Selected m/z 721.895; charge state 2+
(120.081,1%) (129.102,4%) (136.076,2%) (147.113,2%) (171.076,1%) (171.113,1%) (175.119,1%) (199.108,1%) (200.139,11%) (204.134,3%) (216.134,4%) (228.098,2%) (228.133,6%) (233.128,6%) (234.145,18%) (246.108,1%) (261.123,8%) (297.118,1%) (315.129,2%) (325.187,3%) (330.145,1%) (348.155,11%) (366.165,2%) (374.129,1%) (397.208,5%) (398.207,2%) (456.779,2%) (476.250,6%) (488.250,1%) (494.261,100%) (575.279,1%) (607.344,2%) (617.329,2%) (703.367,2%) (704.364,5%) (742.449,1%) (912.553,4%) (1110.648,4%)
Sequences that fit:
* SGTSPTPSNVVLVGK (prob. 0.90)
PTMs: none
Chemical formula: C62H107N17O22
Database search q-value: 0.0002
Observed mass: 1441.775 Da
Fragment annotation: [(129.102, "y1-H2O"), (147.113, "y1"), (204.134, "y2"), (228.098, "b3-H2O"), (246.108, "b3"), (315.129, "b4-H2O"), (456.779, "y9^2+"), (912.553, "y9"), (1110.648, "y11")]

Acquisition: Recorded for this sample: organism: Metallosphaera javensis and Candidatus Micrarchaeota ARM-1; material: whole cells; treatment: co-culture with symbiont ARM-1. The proteins underwent trypsin digestion. The peptide ions were fragmented by HCD; the mass spectrometer was Orbitrap Exploris 480.